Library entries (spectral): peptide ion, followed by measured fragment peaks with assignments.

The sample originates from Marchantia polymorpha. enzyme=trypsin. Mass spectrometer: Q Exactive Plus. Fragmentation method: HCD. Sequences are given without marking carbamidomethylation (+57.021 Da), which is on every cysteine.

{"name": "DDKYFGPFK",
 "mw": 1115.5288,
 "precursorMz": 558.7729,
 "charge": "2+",
 "x": [120.081,136.076,267.149,129.102,821.380,758.383,147.112,757.381,101.071,197.128,620.321,777.410,494.306,130.086,595.326,169.133,508.782,204.134,102.055,295.143,110.071,448.253,275.170,215.138,233.091,501.256,157.133,390.197,143.117,173.128,443.742,968.438,537.230,473.232,175.119,264.133,914.462,205.098,201.122,435.230,323.134,341.145,119.049,326.172,200.138,129.065,353.179,919.500,226.118,240.134,1068.639,650.306,213.088,130.065,550.261,584.270,352.204,837.448,700.355,258.144,258.108,246.156,886.469,185.128],
 "int": [10000,5620,4355,3835,2448,2079,1886,1814,1309,1304,1198,1124,1112,1019,941,873,801,765,612,606,583,582,575,570,562,558,555,550,549,546,537,500,499,479,459,426,419,418,416,408,399,388,387,387,377,376,374,364,357,349,348,341,340,337,332,329,327,321,316,315,311,309,300,297],
 "assignment": ["F immonium","Y immonium","","y1-H2O","","y6","y1","","","","","","","y1-NH3","y5","","","","","","","y4","","","","y8++","","","","","y7++","","","","","","","","","y7-NH3++","","b3-H2O","","","","","","","","","","","","","p-NH3++","","","","","","","","y7",""]}
Estimated probability: 99%

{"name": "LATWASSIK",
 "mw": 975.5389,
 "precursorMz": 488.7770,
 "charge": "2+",
 "x": [157.133,792.423,505.297,185.128,691.376,863.461,147.113,423.228,434.260,764.393,185.164,120.081,129.102,260.139,175.119,288.133,538.262,159.092,130.086,249.123,845.450,143.118,347.229,136.076,260.196,110.071,213.159,337.678,144.065,129.066,409.219,286.175,189.087,173.128,716.266,102.055,130.065,173.092,479.771,270.122,201.123,748.398,231.112,187.087,458.249,159.076,548.316,763.419,313.174,774.410,283.141,187.144,426.250,802.409,359.172,396.716,667.385,132.081,651.343,515.225,366.189,966.463,155.081,401.706],
 "int": [10000,9565,8989,7588,5186,4265,3694,3381,3213,2986,2964,2703,2673,2654,2279,2119,2097,1919,1884,1611,1610,1594,1426,1370,1249,1202,1200,1087,1075,1059,1058,1010,995,983,953,938,927,898,867,826,813,799,797,787,727,723,723,722,695,673,660,642,629,601,590,583,580,574,573,550,540,527,525,522],
 "assignment": ["a2","y7","y5","b2","y6","y8","y1","y8-H2O++","y4","","","","y1-H2O","int TW-CO","","int TW","","W immonium","y1-NH3","","y8-H2O","","y3","","y2","","","y6-NH3++","","","","b3","","int SI-CO","","","","int AT","p-H2O++","int TW-H2O","int SI","","","","","int AS","","","","y7-H2O","","","","","int ATW","y7++","","","","","","","int AT-H2O",""]}
Estimated probability: 99%

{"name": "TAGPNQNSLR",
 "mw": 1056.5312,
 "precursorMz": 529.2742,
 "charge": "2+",
 "x": [885.453,414.719,145.097,175.119,443.230,173.092,731.378,511.336,489.277,185.165,617.335,288.203,828.430,512.320,127.087,434.716,155.081,129.102,375.235,406.207,147.113,159.113,271.177,101.071,212.103,686.786,497.284,230.113,714.352,426.204,110.071,136.075,339.166,258.108,592.313,743.332,158.092,494.306,742.349,115.087,425.714,956.498,286.188,275.170,890.416,242.149,1005.437,303.203,186.088,404.214,102.056,215.139,478.752,600.315,417.691,213.160,286.151,512.251,485.273,187.108,130.087,483.149,572.262,868.429],
 "int": [10000,9297,9205,7084,6715,5351,4954,4908,4211,3730,3692,3596,3406,3257,3138,2799,2454,2155,1974,1946,1894,1813,1631,1613,1565,1487,1463,1459,1399,1388,1353,1325,1303,1073,1073,1052,1010,966,937,927,920,884,878,877,876,866,861,847,831,788,776,746,734,732,702,684,682,680,677,663,661,652,650,644],
 "assignment": ["y8","y7++","a2","y1","y8++","b2","y6","","y4","","y5","y2","y7","","","y8-NH3++","b2-H2O","","y3","y7-NH3++","","","y2-NH3","Q immonium","b3-H2O","","","b3","y6-NH3","","","","","","","","y1-NH3","","","","","y9","","","","","","","","","","","y9++","y5-NH3","","","","","","","","","","y8-NH3"]}
Estimated probability: 99%

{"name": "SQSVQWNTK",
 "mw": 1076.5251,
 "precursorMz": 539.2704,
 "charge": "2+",
 "x": [862.440,216.098,105.066,300.062,301.059,129.102,299.061,302.059,234.124,120.081,199.071,147.113,136.076,676.338,644.373,418.036,548.287,181.061,275.047,362.203,175.119,742.346,201.122,659.317,122.081,506.103,315.164,204.134,775.419,285.119,239.235,530.254,130.086,338.679,118.312,475.205,417.030,741.358,115.051,110.071,211.088,268.092,105.136,104.071,100.928,228.134,272.704],
 "int": [10000,9951,7891,5835,5786,4822,4302,3958,3923,3904,3845,3804,3330,3013,2834,2690,2644,2489,2325,2280,2269,2111,2052,2001,1903,1862,1842,1793,1736,1688,1567,1561,1549,1531,1528,1479,1456,1428,1427,1399,1392,1338,1310,1305,1282,1266,1238],
 "assignment": ["y7","b2","","","","y1-H2O","","","","","b2-NH3","y1","","y5","","","y4","","","y3","","","","y5-NH3","","","int QSV","","y6","b3-H2O","","b5","y1-NH3","y5++","","","","","","","","","","","","",""]}
Estimated probability: 99%